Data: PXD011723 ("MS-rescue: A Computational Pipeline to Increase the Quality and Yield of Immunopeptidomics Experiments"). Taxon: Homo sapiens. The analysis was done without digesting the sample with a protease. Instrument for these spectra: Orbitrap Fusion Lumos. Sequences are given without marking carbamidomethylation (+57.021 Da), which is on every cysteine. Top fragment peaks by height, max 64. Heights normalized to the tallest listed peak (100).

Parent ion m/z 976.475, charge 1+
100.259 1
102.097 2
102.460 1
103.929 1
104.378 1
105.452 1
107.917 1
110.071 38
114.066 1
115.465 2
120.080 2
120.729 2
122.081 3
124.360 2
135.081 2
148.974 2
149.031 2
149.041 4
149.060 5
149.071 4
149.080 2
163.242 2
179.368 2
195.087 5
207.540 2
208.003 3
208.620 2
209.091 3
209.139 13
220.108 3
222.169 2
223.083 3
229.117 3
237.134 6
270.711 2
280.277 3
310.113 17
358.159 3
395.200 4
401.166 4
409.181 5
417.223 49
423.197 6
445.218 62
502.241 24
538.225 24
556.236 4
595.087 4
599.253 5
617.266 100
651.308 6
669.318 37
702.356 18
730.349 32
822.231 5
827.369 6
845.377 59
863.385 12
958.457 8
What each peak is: {"110.071": "immonium H", "195.087": "internal-HG", "209.091": "b2", "209.139": "internal-VH-CO", "229.117": "y2-H2O", "237.134": "internal-VH", "310.113": "internal-HGD", "401.166": "internal-GDLD", "409.181": "internal-VHGD", "417.223": "a4", "423.197": "internal-HGDL", "445.218": "b4", "502.241": "b5", "599.253": "b6-H2O", "617.266": "b6", "651.308": "y6-H2O", "669.318": "y6", "702.356": "a7", "730.349": "b7", "827.369": "b8-H2O", "845.377": "b8", "958.457": "precursor-H2O"}
Best candidate: [Gln->pyro-Glu]-QPVHGDLDL
Confidence: probable, 95%
Other candidates: [Gln->pyro-Glu]-QPVHGDIDL (unlikely, 5%)
Modified residues: cyclisation to pyroglutamate on the N-terminus
Bond coverage: 7 of 8
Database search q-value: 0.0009